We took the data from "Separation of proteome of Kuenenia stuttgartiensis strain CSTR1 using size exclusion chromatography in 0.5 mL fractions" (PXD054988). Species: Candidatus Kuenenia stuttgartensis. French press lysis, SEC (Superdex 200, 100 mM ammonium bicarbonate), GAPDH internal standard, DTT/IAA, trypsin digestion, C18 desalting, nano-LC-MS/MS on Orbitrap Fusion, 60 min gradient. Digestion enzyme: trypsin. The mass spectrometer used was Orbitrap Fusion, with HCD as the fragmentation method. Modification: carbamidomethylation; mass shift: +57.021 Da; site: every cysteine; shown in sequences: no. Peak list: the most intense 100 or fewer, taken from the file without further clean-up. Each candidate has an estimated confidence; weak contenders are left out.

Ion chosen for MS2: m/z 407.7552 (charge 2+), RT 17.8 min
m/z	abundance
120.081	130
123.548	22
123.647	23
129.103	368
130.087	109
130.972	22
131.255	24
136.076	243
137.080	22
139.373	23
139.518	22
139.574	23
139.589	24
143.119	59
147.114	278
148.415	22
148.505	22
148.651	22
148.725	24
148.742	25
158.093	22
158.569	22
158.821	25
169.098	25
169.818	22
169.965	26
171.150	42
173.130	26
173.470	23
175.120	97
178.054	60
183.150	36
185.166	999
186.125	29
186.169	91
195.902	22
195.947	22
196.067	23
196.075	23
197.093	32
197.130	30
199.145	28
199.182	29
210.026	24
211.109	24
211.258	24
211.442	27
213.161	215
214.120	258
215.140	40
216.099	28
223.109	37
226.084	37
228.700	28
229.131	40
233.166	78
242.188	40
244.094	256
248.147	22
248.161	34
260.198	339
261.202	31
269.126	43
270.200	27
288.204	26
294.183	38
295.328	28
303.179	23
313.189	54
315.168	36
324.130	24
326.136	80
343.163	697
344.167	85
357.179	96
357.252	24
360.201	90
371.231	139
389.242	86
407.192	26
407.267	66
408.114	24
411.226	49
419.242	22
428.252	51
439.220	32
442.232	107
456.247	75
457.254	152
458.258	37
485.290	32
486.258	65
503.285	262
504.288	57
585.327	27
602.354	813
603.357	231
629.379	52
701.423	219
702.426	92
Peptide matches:
1. LVVNEIK: 99%
PTMs: none
Formula: C37H67N9O11
Share of listed intensity explained: 70%
Bond coverage: 6 of 6
Source protein: Trigger factor (tig, Q1PW16)
Residues: 243-249
Organism: Kuenenia stuttgartiensis
Precursor neutral mass: 813.496 Da
Order not fixed by the main ion series: none
Peak assignments:
ion	m/z
y1-H2O	129.103
y1-NH3	130.087
y1	147.114
internal VV-CO	171.150
a2	185.166
internal VN-CO	186.125
a2 isotope	186.169
internal VV	199.145
b2	213.161
internal VN	214.120
internal NE-CO	216.099
internal NE-H2O	226.084
y2-H2O	242.188
internal NE	244.094
y2	260.198
y2 isotope	261.202
internal VVN	313.189
internal VNE	343.163
internal VNE isotope	344.167
internal NEI	357.179
y3-H2O	371.231
y3	389.242
internal VVNE	442.232
internal VNEI	456.247
y4-NH3	486.258
y4	503.285
y4 isotope	504.288
y5-NH3	585.327
y5	602.354
y5 isotope	603.357
y6	701.423
y6 isotope	702.426